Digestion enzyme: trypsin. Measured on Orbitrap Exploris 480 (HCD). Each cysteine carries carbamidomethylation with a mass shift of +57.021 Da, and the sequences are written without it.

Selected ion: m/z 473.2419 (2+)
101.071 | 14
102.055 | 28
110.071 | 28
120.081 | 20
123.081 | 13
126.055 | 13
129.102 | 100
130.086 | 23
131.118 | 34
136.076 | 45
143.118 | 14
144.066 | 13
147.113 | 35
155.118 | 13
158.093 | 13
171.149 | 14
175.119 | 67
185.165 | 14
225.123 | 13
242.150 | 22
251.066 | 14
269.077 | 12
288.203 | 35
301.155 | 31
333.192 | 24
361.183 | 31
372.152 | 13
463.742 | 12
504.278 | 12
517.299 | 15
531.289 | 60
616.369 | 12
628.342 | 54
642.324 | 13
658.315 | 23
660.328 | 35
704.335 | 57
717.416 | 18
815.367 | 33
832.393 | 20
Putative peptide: LQNQEWK (prob. 0.95)
Calculated mass: 944.4716 Da
Mass error: -2.5 ppm
Backbone bonds with an ion: 4 of 6
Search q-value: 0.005
Observed mass: 944.469 Da
Order not shown by the fragments: N3-E5
Fragment annotation: y1-H2O 129.102, y5 704.335, y1 147.113, y6-NH3 815.367, imm. E 102.055, y2 333.192, y1-NH3 130.086, b2 242.150, y6 832.393, imm. Q 101.071, internal NQE 372.152, b2-NH3 225.123